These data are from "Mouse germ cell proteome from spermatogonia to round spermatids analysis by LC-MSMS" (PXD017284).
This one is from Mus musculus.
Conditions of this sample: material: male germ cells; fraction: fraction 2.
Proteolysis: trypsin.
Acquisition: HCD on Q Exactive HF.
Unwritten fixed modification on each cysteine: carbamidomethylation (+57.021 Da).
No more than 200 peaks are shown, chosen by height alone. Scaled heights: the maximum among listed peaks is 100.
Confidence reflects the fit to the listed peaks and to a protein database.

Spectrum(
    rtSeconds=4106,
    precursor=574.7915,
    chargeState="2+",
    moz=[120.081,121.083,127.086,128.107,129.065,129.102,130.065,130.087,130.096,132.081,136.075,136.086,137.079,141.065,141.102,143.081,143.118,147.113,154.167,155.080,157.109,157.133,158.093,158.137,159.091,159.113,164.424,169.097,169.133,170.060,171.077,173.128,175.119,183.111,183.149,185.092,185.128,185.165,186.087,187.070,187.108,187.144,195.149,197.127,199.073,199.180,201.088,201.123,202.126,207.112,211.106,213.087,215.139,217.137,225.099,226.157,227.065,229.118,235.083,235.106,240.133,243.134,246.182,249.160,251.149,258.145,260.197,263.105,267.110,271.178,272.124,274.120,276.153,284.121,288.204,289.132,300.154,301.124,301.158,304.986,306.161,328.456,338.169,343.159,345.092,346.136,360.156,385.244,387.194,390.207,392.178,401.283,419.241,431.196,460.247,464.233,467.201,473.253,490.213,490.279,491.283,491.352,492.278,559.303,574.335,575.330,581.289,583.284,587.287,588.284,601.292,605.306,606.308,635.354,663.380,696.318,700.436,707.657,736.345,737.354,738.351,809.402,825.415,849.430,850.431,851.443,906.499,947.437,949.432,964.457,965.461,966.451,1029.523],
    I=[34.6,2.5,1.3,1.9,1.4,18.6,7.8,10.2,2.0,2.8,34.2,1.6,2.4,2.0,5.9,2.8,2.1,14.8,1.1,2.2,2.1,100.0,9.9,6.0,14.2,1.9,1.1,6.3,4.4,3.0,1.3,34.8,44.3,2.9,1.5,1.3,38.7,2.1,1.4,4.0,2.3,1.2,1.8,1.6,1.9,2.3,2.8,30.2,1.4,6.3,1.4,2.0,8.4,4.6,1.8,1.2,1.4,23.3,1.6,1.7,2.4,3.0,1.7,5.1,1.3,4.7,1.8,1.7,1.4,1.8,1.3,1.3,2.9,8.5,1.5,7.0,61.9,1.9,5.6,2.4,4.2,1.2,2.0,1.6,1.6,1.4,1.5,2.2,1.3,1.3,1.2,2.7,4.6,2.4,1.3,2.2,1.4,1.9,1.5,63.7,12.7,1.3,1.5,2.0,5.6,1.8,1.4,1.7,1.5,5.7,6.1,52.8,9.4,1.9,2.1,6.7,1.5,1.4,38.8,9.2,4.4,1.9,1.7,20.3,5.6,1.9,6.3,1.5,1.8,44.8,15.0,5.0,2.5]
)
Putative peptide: AIDLMN(deam)ALMR
How sure: firm
Modified residues: deamidation on N6 | Formula: C48H85N13O15S2 | Theoretical neutral mass: 1147.5730 Da | Backbone bonds with an ion: 8 of 9 | From protein: Spermatid perinuclear RNA-binding protein (Strbp, Q91WM1) | Residues: 385-394 | Species: Mus musculus | Precursor neutral mass: 1147.568 Da
Ion assignments: 157.109 is y1-H2O; 157.133 is a2; 158.093 is y1-NH3; 158.137 is a2 isotope; 175.119 is y1; 185.128 is b2; 187.070 is int N(deam)A; 201.123 is int ID-CO; 202.126 is int ID-CO isotope; 229.118 is int ID; 289.132 is y2-NH3; 300.154 is b3; 301.158 is b3 isotope; 306.161 is y2; 360.156 is int DLM; 419.241 is y3; 431.196 is int LMN(deam)A; 473.253 is y4-NH3; 490.279 is y4; 491.283 is y4 isotope; 588.284 is y5-NH3; 605.306 is y5; 606.308 is y5 isotope; 736.345 is y6; 737.354 is y6 isotope; 738.351 is y6 2nd isotope; 825.415 is b8-H2O; 849.430 is y7; 850.431 is y7 isotope; 947.437 is y8-NH3; 964.457 is y8; 965.461 is y8 isotope